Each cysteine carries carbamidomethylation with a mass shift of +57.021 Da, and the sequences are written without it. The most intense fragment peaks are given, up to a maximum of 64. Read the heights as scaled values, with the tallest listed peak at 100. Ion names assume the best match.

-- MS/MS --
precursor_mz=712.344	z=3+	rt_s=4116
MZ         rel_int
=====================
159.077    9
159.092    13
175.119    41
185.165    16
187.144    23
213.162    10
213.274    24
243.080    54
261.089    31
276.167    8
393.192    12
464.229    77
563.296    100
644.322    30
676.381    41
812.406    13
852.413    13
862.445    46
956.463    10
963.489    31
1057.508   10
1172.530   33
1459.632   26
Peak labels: {"175.119": "y1", "393.192": "y3", "464.229": "y4", "563.296": "y5", "676.381": "y6", "862.445": "y8", "963.489": "y9", "261.089": "b2", "644.322": "b5", "812.406": "b7", "956.463": "b9", "1057.508": "b10", "1172.530": "b11", "1459.632": "b14", "243.080": "b2-H2O", "159.077": "internal AS"}
Possible identities: {"(ac)-SMLNRPASGTDTGEIVASMR": "99%"}
Modifications: acetylation on the N-terminus
Formula: C86H147N27O32S2
Calculated mass: 2134.0147 Da
Matched intensity: 84%
Cleavages seen: 12 of 19
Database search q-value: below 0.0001
Residues the ladder does not order: S1-M2, L3-R5, P6-A7, S8-G9, G13-E14, S18-M19

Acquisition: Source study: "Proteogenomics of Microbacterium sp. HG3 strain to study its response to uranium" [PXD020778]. Source organism: Microbacterium sp. Enzyme: trypsin. Instrument = Q Exactive HF.